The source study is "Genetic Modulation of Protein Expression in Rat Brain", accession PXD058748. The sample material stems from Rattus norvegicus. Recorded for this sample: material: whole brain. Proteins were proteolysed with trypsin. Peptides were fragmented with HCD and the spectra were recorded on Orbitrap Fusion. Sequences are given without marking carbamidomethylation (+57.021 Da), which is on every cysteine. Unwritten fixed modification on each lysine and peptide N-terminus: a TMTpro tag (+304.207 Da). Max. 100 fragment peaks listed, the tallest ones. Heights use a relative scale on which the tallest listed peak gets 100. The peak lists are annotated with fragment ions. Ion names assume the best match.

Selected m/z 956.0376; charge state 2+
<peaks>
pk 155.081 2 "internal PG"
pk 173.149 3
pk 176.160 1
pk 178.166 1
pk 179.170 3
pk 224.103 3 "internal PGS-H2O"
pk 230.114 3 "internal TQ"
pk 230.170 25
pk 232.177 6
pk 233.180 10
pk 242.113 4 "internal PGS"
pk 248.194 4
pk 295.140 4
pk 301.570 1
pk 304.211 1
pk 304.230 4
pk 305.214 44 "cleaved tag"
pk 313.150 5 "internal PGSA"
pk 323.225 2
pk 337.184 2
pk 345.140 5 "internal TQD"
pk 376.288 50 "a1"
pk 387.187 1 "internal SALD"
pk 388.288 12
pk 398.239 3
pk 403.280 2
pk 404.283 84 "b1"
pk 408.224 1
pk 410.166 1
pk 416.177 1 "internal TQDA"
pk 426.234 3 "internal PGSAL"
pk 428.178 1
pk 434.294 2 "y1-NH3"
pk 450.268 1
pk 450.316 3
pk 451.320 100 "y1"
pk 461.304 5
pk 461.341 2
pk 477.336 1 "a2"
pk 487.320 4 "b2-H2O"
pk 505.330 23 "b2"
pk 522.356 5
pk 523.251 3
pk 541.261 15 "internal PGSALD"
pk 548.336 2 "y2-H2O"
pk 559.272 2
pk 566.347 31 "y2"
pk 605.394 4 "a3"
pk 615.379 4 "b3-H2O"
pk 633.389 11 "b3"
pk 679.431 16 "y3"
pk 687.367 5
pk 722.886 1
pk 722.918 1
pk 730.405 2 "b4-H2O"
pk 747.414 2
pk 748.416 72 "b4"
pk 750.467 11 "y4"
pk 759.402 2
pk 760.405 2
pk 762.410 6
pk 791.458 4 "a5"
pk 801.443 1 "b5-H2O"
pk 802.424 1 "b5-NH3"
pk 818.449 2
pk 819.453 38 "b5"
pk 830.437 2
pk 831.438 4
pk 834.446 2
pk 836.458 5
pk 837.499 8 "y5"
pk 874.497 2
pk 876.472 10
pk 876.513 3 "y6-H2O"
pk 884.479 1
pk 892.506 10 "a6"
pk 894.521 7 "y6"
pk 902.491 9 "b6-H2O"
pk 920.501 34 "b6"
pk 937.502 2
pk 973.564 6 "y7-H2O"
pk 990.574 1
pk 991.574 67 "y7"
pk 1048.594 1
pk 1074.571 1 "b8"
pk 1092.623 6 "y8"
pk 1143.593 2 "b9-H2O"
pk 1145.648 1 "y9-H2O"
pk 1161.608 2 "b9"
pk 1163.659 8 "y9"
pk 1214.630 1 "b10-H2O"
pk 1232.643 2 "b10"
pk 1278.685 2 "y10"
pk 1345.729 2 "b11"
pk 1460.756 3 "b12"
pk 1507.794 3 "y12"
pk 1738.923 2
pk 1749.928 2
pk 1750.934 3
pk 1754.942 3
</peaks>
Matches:
1. VTQDATPGSALDK [very high, 99%]
Elemental formula: C70[13C]14H141N17[15N]4O28 | Monoisotopic mass: 1910.0606 Da | Explained intensity: 81% | Backbone bonds with an ion: 12 of 12 | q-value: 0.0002 | Protein: Hydroxymethylglutaryl-CoA synthase, cytoplasmic (Hmgcs1, P17425) | Residues: 388-400 | Measured neutral mass: 1910.061 Da | Order taken from the database: none